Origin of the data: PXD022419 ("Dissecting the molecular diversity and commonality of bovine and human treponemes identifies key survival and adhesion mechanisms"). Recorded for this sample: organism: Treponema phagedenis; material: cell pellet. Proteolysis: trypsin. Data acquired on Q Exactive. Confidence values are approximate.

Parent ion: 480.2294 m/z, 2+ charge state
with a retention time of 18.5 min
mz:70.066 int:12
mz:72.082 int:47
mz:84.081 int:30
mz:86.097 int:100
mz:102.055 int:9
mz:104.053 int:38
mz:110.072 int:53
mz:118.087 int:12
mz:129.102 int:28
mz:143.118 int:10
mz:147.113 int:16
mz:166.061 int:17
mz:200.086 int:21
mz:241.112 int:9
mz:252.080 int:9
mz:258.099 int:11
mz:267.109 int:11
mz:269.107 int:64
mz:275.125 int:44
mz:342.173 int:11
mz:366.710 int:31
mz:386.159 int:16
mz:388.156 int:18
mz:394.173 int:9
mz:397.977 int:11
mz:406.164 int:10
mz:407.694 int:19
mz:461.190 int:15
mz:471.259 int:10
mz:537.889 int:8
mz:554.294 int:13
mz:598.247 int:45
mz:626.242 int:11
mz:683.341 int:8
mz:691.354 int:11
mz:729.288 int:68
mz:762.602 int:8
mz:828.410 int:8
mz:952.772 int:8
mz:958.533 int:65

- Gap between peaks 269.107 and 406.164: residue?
  The spacing comes out at 137.057. That corresponds to histidine (H), residue mass 137.059.

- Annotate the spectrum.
  118.087 (y1 +V); 554.294 (y5); 691.354 (y6 +H); 828.410 (y7 +H); 269.107 (b2 +MH); 406.164 (b3 +H); 729.288 (b6 +HEG); 388.156 (b3-H2O); 241.112 (a2); 267.109 (internal-HE); 275.125 (internal-HH); 461.190 (internal-HHEG); 72.082 (V immonium); 86.097 (L/I immonium); 102.055 (E immonium); 104.053 (M immonium); 110.072 (H immonium)

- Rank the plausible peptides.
  MHHHEGLV - 98%

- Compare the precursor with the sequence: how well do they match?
  Against the calculated m/z of 480.2294, the error is -0.1 ppm.

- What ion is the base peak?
  The ion observed at m/z 86.097 is L/I immonium. It represents the immonium ion of leucine or isoleucine.